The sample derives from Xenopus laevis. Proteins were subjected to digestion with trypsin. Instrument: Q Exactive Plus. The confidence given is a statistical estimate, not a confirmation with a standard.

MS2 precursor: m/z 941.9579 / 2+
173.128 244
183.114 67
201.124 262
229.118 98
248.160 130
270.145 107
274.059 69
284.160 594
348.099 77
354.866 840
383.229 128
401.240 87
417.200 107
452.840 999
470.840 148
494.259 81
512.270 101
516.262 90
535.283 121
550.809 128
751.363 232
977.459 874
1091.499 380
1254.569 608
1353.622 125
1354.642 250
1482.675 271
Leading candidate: LSTVEVYNPETDTWTK (confidence 0.99)
PTMs: none; Molecular formula: C84H127N19O30; Monoisotopic mass: 1881.8996 Da; Precursor error: +0.9 ppm; Matched intensity: 61%; Bond coverage: 9 of 15; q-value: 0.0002
Matched peaks:
173.128 244 a2+
183.114 67 b2-H2O+
201.124 262 b2+
229.118 98 internal VE
248.160 130 y2+
270.145 107 ?
274.059 69 ?
284.160 594 b3-H2O+
348.099 77 ?
354.866 840 ?
383.229 128 b4-H2O+
401.240 87 b4+
417.200 107 internal STVE
452.840 999 ?
470.840 148 ?
494.259 81 ?
512.270 101 b5-H2O+
516.262 90 ?
535.283 121 y4+
550.809 128 ?
751.363 232 y6+
977.459 874 y8+
1091.499 380 y9+
1254.569 608 y10+
1353.622 125 y11+
1354.642 250 ?
1482.675 271 y12+